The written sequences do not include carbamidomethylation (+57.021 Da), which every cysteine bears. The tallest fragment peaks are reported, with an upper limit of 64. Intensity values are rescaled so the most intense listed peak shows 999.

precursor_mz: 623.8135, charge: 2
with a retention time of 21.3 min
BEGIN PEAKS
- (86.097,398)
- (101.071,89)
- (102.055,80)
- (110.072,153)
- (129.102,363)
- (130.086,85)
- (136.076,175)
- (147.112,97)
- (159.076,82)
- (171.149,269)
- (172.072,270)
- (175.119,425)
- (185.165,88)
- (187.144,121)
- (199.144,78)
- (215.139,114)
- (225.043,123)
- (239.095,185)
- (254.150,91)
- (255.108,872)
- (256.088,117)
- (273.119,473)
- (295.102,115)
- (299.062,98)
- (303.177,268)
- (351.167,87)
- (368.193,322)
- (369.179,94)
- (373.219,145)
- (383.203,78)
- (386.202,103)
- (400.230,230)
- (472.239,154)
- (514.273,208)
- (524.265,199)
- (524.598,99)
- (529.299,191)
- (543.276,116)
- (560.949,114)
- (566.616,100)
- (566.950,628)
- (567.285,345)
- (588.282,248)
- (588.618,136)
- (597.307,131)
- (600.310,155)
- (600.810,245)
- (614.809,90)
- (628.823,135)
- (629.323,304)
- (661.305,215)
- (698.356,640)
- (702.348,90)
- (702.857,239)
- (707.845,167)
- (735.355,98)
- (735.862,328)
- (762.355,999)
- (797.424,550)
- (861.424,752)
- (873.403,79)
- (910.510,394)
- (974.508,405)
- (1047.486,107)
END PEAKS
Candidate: NGTLVTM(+15.99)NPQR 0.99
Formula: C50H87N17O18S; Precursor mass error: -0.9 ppm; Share of listed intensity explained: 56%; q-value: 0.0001; Observed mass: 1245.612 Da
Fragment assignments:
y1	175.119
y2	303.177
y3	400.230
y4	514.273
y5	661.305
y6	762.355
y7	861.424
y8	974.508
b2	172.072
b3	273.119
b4	386.202
y3-NH3	383.203
y5-CH4SO	597.307
y6-CH4SO	698.356
y7-CH4SO	797.424
y8-CH4SO	910.510
b3-H2O	255.108
b4-H2O	368.193
b4-NH3	369.179
p-H2O++	614.809
int. GT	159.076
int. TL-CO	187.144
int. TL	215.139
immonium L/I	86.097
immonium Q	101.071

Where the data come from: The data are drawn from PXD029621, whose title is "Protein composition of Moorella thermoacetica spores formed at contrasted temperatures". Sample source (organism): Moorella thermoacetica ATCC 39073. Sample conditions: strain: ATCC 39073; material: spores; treatment: sporulation at 55 °C; medium: meat liver agar; extract: total spore protein extract. Protein cleavage by trypsin. Instrument: Exactive Plus, HCD.